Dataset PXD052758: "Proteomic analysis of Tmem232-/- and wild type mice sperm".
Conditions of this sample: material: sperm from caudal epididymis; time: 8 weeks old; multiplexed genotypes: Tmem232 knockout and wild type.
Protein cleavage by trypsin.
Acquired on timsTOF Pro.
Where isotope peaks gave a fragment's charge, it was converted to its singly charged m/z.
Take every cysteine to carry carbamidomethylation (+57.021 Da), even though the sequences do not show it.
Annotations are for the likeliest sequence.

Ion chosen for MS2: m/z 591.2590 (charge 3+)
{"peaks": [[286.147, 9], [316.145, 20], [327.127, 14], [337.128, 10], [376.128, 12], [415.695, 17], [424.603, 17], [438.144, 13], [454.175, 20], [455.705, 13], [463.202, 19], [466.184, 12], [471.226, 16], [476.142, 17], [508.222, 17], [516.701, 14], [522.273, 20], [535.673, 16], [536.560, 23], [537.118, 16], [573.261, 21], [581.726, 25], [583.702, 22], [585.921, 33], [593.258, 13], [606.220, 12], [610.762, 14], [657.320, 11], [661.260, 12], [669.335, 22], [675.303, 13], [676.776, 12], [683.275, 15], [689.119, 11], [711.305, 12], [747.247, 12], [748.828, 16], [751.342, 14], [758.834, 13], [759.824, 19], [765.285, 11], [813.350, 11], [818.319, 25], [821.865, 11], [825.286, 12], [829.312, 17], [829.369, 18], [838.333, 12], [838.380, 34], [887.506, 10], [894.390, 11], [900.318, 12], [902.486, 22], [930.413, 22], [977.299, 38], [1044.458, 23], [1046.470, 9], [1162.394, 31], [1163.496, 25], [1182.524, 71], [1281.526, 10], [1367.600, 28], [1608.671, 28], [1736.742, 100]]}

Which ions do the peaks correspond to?
522.273 y(4), 669.335 y(5) +F, 829.369 y(6) +C, 930.413 y(7) +T, 1044.458 y(8) +N, 1367.600 y(10) +WH, 821.865 y(12)++ +QF, 813.350 b(12)++, 1163.496 y(9)-H2O, 675.303 y(10)-H2O++, 748.828 y(11)-H2O++, 463.202 b(7)-H2O++

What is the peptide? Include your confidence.
* EQFWHNTCFKCSK (very high, 99%)

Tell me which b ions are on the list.
b12.